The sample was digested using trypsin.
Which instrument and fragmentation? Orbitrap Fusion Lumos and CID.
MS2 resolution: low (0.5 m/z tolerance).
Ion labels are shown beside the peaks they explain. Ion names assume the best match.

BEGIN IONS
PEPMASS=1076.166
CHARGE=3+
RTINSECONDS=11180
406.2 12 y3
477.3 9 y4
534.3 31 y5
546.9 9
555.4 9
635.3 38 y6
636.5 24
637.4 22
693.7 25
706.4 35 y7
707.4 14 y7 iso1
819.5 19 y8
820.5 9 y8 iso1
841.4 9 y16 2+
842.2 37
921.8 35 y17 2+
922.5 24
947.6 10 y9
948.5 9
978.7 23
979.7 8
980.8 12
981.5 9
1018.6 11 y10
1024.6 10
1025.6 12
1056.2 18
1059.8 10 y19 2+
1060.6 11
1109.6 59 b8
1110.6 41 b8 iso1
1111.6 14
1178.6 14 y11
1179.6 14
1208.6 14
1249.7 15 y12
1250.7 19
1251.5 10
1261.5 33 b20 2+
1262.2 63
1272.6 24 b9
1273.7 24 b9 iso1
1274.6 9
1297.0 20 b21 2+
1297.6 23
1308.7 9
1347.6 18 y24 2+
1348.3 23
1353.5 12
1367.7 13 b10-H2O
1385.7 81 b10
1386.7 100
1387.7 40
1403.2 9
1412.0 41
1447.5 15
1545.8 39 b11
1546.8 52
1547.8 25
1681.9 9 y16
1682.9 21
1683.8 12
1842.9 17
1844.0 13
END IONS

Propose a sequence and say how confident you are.
[TMT6plex]-ESSNFDSIYIC[Carbamidomethyl]PSTFAC[Carbamidomethyl]AQLATGAAC[Carbamidomethyl]R (prob. 99%)

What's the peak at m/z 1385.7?
The annotation at m/z 1385.7 is b10, which stands for the first 10 residues (ESSNFDSIYI), charge 1+.